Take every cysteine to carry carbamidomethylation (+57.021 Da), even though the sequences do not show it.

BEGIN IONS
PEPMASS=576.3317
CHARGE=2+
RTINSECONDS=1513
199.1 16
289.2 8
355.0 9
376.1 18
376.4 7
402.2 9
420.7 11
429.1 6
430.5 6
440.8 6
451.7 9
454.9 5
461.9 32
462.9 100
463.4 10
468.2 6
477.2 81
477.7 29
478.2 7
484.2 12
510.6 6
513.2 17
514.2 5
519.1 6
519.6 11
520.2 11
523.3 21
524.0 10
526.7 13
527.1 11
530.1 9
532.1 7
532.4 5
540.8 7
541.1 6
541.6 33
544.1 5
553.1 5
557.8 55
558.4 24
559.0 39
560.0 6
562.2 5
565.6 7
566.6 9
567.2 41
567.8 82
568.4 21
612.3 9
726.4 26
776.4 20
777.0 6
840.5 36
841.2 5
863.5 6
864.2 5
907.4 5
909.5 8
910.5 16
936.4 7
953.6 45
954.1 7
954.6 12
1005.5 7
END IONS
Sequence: VVLNNVHSAAK
Reliability: 99%
Calculated mass: 1150.6459 Da
Share of listed intensity explained: 39%
Backbone bonds with an ion: 9 of 10
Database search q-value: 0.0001
Precursor neutral mass: 1150.649 Da
Fragment ions: 567.8 -> p-18^2+; 477.2 -> y9^2+; 953.6 -> y9; 840.5 -> y8; 726.4 -> y7; 523.3 -> b5-17; 776.4 -> b7; 376.1 -> y4; 513.2 -> y5; 199.1 -> b2; 526.7 -> y10^2+; 420.7 -> y8^2+; 612.3 -> y6; 289.2 -> y3; 936.4 -> y9-17; 1005.5 -> b10; 863.5 -> b8; 514.2 -> y5 13C

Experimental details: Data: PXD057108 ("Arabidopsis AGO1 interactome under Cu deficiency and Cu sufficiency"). organism=Arabidopsis thaliana. Seedlings grown 12 days on Cu-sufficient or Cu-deficient plates; TST-AGO1 complexes purified on Strep-Tactin XT; short SDS-PAGE, in-gel trypsin digestion, C18 desalting; nanoLC C18 60 min gradient, Orbitrap Fusion positive DDA Top50 with CID ion-trap MS/MS. Sample details: strain: Col-0; material: seedlings; time: 12 days growth; extract: Strep-Tactin affinity purification of TST-AGO1 complexes. Digestion: trypsin. The instrument was Orbitrap Fusion, and the fragmentation method was CID. Low-resolution MS/MS; allow 0.5 m/z on fragment masses.